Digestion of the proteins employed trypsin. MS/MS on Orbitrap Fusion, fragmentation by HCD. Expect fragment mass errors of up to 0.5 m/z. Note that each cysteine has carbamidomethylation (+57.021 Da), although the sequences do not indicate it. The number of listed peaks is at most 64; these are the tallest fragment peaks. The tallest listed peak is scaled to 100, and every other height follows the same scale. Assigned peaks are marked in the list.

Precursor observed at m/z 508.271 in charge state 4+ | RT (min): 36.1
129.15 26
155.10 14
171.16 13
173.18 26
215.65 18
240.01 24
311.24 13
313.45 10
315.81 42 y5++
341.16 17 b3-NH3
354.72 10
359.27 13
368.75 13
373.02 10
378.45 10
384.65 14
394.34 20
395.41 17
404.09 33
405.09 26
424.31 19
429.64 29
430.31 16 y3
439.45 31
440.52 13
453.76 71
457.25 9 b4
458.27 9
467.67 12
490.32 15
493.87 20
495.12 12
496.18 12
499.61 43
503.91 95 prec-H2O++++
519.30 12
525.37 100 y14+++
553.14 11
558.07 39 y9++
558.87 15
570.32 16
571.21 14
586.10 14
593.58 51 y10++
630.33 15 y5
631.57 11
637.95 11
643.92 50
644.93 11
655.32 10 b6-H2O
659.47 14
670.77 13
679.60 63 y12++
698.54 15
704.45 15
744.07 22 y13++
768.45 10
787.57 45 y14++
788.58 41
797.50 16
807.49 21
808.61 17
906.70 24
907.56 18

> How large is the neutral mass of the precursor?
Applying (m/z − 1.00728) × 4 yields 2029.055 Da.

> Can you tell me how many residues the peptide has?
Residue count: 18.

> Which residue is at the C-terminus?
Arginine (R).

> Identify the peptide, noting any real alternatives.
QQTVSEATAQKIDAEVRR (prob. 99%)